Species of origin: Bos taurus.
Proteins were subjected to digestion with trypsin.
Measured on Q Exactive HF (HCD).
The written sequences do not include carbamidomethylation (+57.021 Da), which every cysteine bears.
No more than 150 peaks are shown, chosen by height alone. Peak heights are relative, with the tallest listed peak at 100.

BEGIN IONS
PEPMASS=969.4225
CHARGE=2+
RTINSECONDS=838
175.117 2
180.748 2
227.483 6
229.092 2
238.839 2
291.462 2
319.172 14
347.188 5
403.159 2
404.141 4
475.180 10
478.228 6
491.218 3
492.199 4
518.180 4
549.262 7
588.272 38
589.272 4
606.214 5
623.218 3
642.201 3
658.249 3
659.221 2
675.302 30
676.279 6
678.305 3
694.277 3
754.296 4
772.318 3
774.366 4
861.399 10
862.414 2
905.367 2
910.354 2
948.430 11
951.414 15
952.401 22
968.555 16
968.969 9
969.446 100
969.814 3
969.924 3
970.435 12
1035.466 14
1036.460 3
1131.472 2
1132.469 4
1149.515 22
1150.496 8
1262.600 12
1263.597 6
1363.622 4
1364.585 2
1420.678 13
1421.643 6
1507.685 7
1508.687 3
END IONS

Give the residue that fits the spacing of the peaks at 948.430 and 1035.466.
The gap is 87.036, which matches serine (S), residue mass 87.032.

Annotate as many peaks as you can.
175.117 -> y1; 319.172 -> y3; 491.218 -> y5; 588.272 -> y6; 675.302 -> y7; 774.366 -> y8; 861.399 -> y9; 948.430 -> y10; 1035.466 -> y11; 1149.515 -> y12; 1262.600 -> y13; 1363.622 -> y14; 1420.678 -> y15; 1507.685 -> y16; 518.180 -> b5; 1132.469 -> y12-NH3; 658.249 -> b7-H2O; 659.221 -> b7-NH3; 772.318 -> b8-NH3; 229.092 -> internal NN; 589.272 -> y6 isotope; 1263.597 -> y13 isotope; 1508.687 -> y16 isotope

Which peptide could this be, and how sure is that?
1. SDNNSGTLNSSSVSPGDGSR, 99%

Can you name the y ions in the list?
y1, y3, y5, y6, y7, y8, y9, y10, y11, y12, y13, y14, y15 and y16.

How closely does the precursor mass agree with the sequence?
-2.8 ppm, based on a calculated m/z of 969.4252.